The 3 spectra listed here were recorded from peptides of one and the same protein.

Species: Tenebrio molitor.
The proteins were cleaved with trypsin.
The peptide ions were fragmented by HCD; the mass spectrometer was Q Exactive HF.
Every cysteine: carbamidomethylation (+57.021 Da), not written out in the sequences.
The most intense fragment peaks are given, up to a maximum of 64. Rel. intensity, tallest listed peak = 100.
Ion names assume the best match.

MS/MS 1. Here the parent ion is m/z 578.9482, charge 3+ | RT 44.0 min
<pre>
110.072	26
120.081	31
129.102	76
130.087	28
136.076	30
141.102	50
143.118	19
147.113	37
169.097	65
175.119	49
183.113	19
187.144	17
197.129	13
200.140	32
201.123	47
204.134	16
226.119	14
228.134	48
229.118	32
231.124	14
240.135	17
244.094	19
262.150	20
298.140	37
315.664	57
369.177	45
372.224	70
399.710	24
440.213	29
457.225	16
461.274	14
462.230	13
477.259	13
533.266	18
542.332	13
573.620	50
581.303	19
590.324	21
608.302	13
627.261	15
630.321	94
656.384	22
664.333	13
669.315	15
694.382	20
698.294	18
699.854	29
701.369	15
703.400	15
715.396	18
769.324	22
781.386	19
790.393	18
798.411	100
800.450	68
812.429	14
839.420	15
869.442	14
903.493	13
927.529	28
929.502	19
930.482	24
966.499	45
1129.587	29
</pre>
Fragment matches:
y1 +R 175.119
y2 +S 262.150
y4 +AE 462.230
y5 +A 533.266
y6 +P 630.321
y6(2+) 315.664
y8 +PA 798.411
y8(2+) 399.710
y9 +A 869.442
y10 +P 966.499
b6 627.261
b7 +A 698.294
y8-NH3 781.386
int APA 240.135
int EAP 298.140
int EAPA 369.177
int PAEAA 440.213
ID: EEAPAEAAPAPAPAAESR
Assignment confidence: 99%

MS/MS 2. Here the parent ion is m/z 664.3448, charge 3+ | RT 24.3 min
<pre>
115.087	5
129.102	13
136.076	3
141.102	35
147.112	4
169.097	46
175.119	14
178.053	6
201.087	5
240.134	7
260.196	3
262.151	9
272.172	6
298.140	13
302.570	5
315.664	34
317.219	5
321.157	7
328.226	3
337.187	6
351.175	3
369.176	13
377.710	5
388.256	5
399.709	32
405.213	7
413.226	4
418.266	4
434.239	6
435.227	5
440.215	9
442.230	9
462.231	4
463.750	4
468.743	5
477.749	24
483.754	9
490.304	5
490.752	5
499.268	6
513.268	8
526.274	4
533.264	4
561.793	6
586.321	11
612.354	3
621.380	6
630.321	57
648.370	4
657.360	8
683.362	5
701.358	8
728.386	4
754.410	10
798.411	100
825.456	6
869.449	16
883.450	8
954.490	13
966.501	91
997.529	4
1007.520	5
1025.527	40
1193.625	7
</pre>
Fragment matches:
y1 +R 175.119
y2 +S 262.151
y4 +AE 462.231
y5 +A 533.264
y6 +P 630.321
y6(2+) 315.664
y7 +A 701.358
y8 +P 798.411
y8(2+) 399.709
y9 +A 869.449
y9(2+) 435.227
y10 +P 966.501
y10(2+) 483.754
b2(2+) +KK 129.102
b5 +EEA 586.321
b7 +PA 754.410
b7(2+) 377.710
b8 +E 883.450
b8(2+) 442.230
b9 +A 954.490
b9(2+) 477.749
b10 +A 1025.527
b10(2+) 513.268
b11(2+) +P 561.793
b12 +A 1193.625
b9-H2O(2+) 468.743
b10-H2O 1007.520
a10 997.529
int AP-CO 141.102
int AP 169.097
int EA 201.087
int APA 240.134
int EAP 298.140
int APAP 337.187
int EAPA 369.176
int PAPAP 434.239
int PAEAA 440.215
ID: KKEEAPAEAAPAPAPAAESR
Assignment confidence: 99%

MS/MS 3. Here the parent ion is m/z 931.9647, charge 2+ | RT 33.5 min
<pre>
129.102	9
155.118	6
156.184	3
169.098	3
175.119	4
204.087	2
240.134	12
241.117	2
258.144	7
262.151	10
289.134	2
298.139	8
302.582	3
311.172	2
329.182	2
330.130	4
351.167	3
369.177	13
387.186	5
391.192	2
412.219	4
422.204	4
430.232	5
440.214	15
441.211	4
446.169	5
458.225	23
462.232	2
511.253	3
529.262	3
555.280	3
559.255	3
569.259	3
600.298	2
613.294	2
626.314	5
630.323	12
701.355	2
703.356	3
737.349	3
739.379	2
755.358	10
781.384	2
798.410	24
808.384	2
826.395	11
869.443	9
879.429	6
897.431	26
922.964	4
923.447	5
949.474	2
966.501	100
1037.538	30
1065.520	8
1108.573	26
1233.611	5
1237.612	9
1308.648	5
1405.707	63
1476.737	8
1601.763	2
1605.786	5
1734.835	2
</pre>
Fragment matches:
y1 +R 175.119
y2 +S 262.151
y3 +E 391.192
y4 +A 462.232
y6 +PA 630.323
y7 +A 701.355
y8 +P 798.410
y9 +A 869.443
y10 +P 966.501
y11 +A 1037.538
y12 +A 1108.573
y13 +E 1237.612
y14 +A 1308.648
y15 +P 1405.707
y15(2+) 703.356
y16 +A 1476.737
y17 +E 1605.786
y18 +E 1734.835
b2 +KE 258.144
b3 +E 387.186
b4 +A 458.225
b5 +P 555.280
b6 +A 626.314
b7 +E 755.358
b8 +A 826.395
b9 +A 897.431
b11 +PA 1065.520
b13 +PA 1233.611
y6-NH3 613.294
y8-NH3 781.384
y10-NH3 949.474
b2-H2O 240.134
b2-NH3 241.117
b3-H2O 369.177
b4-H2O 440.214
b7-H2O 737.349
b8-H2O 808.384
b9-H2O 879.429
a4 430.232
prec-H2O(2+) 922.964
prec-NH3(2+) 923.447
int AP 169.098
int EAP 298.139
int AAPA 311.172
int EEA 330.130
ID: KEEAPAEAAPAPAPAAESR
Assignment confidence: 99%

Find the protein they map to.
EF-hand domain-containing protein (GEV33_003189, A0A8J6HQ82).

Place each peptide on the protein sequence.
KKEEAPAEAAPAPAPAAESR (132-151), KEEAPAEAAPAPAPAAESR (133-151), EEAPAEAAPAPAPAAESR (134-151).

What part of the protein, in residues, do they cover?
20 of 323 residues; coverage 6%.